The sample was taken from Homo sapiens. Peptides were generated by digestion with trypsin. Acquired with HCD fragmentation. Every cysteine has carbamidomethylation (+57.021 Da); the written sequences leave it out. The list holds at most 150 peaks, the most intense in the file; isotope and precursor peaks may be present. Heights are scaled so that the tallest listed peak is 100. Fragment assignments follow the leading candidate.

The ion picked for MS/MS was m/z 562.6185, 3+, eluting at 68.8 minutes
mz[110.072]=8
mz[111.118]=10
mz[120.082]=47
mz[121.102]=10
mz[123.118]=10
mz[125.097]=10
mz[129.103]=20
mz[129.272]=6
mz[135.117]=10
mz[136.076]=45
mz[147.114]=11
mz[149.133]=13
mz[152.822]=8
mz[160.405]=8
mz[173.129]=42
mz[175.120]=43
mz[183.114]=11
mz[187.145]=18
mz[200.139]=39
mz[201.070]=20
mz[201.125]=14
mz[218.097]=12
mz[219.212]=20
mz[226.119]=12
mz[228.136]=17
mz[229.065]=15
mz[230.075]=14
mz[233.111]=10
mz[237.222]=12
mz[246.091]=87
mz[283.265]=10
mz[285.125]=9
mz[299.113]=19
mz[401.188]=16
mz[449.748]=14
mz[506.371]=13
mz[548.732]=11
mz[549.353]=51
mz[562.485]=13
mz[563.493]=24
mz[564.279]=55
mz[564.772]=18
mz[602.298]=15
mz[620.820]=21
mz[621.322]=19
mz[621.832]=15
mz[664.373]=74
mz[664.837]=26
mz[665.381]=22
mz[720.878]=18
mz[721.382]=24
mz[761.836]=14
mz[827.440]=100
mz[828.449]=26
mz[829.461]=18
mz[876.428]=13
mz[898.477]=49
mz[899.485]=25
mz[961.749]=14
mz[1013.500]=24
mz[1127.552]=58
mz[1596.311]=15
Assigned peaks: 175.120 = y1, 549.353 = y4, 664.373 = y5, 827.440 = y6, 898.477 = y7, 449.748 = y7 2+, 1013.500 = y8, 1127.552 = y9, 564.279 = y9 2+, 620.820 = y10 2+, 720.878 = y12 2+, 246.091 = b2, 229.065 = b2-NH3, 218.097 = a2, 173.129 = internal LS-CO, 183.114 = internal LS-H2O, 200.139 = internal NL-CO, 201.125 = internal LS, 228.136 = internal NL, 230.075 = internal ND, 120.082 = Imm-F, 136.076 = Imm-Y, 621.322 = y10 2+ iso1, 665.381 = y5 iso1, 721.382 = y12 2+ iso1, 828.449 = y6 iso1, 899.485 = y7 iso1
Best hit: MNLSLNDAYDFVKR 99%
PTMs: none; Formula: C74H116N20O23S; Precursor error: +5.6 ppm; Share of listed intensity explained: 67%; Cleavages seen: 9 of 13; Protein's organism: Homo sapiens; Measured neutral mass: 1684.834 Da; Residues whose order the peaks leave open: M1-N2, L3-S4, F11-K13